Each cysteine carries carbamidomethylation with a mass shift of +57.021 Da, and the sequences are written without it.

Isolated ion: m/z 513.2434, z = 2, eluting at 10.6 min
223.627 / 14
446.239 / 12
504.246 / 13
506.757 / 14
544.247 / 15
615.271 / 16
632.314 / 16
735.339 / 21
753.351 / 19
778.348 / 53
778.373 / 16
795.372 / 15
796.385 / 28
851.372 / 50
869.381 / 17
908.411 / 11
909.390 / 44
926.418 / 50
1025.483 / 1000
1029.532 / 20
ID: VMYADRDR
Posterior probability: 99%
Modified residues: none | Elemental formula: C42H68N14O14S | Theoretical neutral mass: 1024.4760 Da | Precursor error: -3.7 ppm | Cleavages seen: 5 of 7 | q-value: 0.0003 | From protein: Glutathione hydrolase proenzyme (CCNA_00565, A0A0H3C5S0) | Species: Caulobacter vibrioides | Neutral mass: 1024.472 Da | Order taken from the database: A4-D5, R6-D7
Fragment matches:
223.627 / 14 (?)
446.239 / 12 (y3)
504.246 / 13 (prec-H2O^2+)
506.757 / 14 (?)
544.247 / 15 (y4-NH3)
615.271 / 16 (?)
632.314 / 16 (y5)
735.339 / 21 (?)
753.351 / 19 (?)
778.348 / 53 (y6-NH3)
778.373 / 16 (?)
795.372 / 15 (y6)
796.385 / 28 (?)
851.372 / 50 (b7)
869.381 / 17 (?)
908.411 / 11 (y7-H2O)
909.390 / 44 (y7-NH3)
926.418 / 50 (y7)
1025.483 / 1000 (prec)
1029.532 / 20 (?)

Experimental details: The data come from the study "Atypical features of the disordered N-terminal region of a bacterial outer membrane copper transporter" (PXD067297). Sample source (organism): Caulobacter vibrioides NA1000. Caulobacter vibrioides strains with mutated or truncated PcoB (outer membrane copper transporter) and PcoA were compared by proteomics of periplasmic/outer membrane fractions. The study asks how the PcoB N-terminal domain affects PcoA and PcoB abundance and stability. Conditions of this sample: strain: NA1000; medium: PYE. Protease used: trypsin. For these measurements the instrument was timsTOF Pro.